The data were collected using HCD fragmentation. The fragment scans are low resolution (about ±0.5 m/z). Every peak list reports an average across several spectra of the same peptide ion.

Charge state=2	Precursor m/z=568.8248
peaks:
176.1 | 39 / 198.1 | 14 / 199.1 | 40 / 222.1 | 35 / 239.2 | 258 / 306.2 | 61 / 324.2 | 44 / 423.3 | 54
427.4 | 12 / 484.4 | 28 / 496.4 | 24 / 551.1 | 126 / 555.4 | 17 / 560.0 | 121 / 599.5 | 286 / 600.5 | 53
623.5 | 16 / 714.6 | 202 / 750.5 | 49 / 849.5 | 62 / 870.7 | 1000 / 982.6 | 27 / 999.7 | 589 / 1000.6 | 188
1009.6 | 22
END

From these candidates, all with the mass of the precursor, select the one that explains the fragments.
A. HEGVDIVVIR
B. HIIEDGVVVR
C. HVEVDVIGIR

HEGVDIVVIR, choice A.

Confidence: confident, 99%
Assigned peaks: 239.2 [a2], 306.2 [b3-H2O], 324.2 [b3], 423.3 [b4], 560.0 [precursor-H2O++], 599.5 [y5], 600.5 [y5 isotope], 714.6 [y6], 750.5 [b7], 849.5 [b8], 870.7 [y8], 982.6 [y9-NH3], 999.7 [y9], 1000.6 [y9 isotope]